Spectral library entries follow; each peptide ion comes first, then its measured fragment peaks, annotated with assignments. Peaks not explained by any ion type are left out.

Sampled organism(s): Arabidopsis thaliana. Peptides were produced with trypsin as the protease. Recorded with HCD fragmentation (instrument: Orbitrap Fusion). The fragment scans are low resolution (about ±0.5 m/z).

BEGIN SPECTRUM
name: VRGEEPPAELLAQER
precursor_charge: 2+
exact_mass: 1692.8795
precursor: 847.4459
peak_mz,abundance,ion
239.16,24,b2-NH3
256.13,11,b2
425.18,7,b4-NH3
442.24,19,b4
443.14,6,b4 isotope
483.27,7,b9++
503.35,7,y4
539.97,9,b10++
543.40,17,a5
554.18,5,b5-NH3
562.45,27,y10++
571.28,76,b5
572.29,25,b5 isotope
729.40,13,y6
838.86,33,precursor-H2O++
965.54,18,b9
966.42,8,b9 isotope
1026.59,10,y9
1078.60,11,b10
1079.53,6,b10 isotope
1106.60,6,y10-NH3
1123.61,100,y10
1124.64,55,y10 isotope
1191.61,12,b11
1192.58,7,b11 isotope
1252.56,10,y11
1262.61,7,b12
END SPECTRUM
Confidence: secure, 99%